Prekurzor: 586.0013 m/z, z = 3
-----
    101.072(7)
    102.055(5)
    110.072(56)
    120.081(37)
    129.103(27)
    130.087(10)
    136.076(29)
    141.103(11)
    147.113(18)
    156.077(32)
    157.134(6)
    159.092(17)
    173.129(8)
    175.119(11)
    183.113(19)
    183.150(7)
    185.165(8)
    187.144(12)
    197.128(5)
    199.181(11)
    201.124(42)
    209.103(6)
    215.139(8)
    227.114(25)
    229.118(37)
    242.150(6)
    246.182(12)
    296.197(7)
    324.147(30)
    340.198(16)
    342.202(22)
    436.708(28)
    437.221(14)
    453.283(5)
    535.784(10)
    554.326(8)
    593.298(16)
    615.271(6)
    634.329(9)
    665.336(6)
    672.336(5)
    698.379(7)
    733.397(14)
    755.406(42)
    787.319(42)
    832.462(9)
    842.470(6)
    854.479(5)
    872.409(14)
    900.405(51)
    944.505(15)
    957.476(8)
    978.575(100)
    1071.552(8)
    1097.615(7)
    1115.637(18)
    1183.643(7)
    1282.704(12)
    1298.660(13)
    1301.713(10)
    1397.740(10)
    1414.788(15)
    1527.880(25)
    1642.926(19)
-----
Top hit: LDLLWHPQGTHLVVK (0.99)
Modifications: none | Chemical formula: C83H130N22O20 | Monoisotopic mass: 1754.9832 Da | Precursor mass error: -0.6 ppm | Bond coverage: 9 of 14 | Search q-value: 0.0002 | Source protein: Translation initiation factor, putative (Tb05.26K5.1010, Q57ZT3) | Position in protein: 391-405 | Organism: Trypanosoma brucei | Residues the ladder does not order: L1-D2, P7-H11
Ions assigned:
147.113,y1
246.182,y2
173.129,y3^2
978.575,y9
1115.637,y10
1301.713,y11
1414.788,y12
1527.880,y13
229.118,b2
342.202,b3
1298.660,b11
129.103,y1-H2O
130.087,y1-NH3
1097.615,y10-H2O
201.124,a2
634.329,int PQGTHL
101.072,Q immonium
110.072,H immonium
159.092,W immonium

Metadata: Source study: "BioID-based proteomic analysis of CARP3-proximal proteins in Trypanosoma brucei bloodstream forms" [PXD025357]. This one is from Trypanosoma brucei. Sample details: material: cells; time: bloodstream form. Protein cleavage by trypsin. Measured on Q Exactive. Peaks come from MaxQuant's processed lists, in which most multiply charged fragments are given as 1+.